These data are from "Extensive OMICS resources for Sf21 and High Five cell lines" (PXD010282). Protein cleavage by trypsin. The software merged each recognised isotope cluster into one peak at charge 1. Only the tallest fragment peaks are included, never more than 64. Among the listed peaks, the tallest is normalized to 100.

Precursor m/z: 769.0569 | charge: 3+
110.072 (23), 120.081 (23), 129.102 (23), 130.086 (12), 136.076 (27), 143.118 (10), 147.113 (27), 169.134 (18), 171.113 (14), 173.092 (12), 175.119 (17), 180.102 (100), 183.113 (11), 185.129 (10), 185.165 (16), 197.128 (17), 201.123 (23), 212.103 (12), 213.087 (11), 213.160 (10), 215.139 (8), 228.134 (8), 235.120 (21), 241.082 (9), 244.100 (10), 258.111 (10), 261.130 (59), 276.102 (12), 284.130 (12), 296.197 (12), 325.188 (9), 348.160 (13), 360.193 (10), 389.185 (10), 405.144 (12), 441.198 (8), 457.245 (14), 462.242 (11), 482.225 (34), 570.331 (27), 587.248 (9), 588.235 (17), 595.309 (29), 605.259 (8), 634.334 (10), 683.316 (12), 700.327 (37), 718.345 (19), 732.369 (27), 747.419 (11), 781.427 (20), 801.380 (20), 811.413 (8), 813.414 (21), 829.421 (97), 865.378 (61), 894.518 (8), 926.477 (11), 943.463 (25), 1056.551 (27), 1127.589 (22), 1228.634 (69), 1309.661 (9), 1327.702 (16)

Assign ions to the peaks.
829.421 y7, 1228.634 y11, 865.378 b7, 261.130 b2, 700.327 b6-H2O, 482.225 y4, 595.309 y5, 732.369 y6, 147.113 y1, 1056.551 y9, 136.076 imm(Y), 943.463 y8, 129.102 y1-H2O, 110.072 imm(H), 201.123 internal-SL, 1127.589 y10, 235.120 internal-PH, 801.380 b7-CH4SO, 718.345 b6, 588.235 b5-NH3, 197.128 b2-CH4SO, 185.165 internal-LV-CO, 1327.702 y12, 171.113 internal-IG, 348.160 internal-SLM(ox), 173.092 internal-TA, 130.086 y1-NH3, 683.316 internal-PHIGYD, 276.102 internal-M(ox)Q, 212.103 internal-NP, 405.144 internal-M(ox)QE, 183.113 internal-SL-H2O, 258.111 internal-QE, 143.118 internal-IG-CO, 360.193 internal-M(ox)LV, 185.129 internal-AL, 213.160 internal-LV, 389.185 b3, 587.248 b5-H2O, 325.188 b3-CH4SO, 811.413 y7-H2O, 228.134 internal-LN, 605.259 b5

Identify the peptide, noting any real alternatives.
#1 IM(ox)QESLM(ox)LVTALNPHIGYDK (high, 99%)

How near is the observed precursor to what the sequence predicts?
The deviation from the calculated m/z of 769.0571 is -0.2 ppm.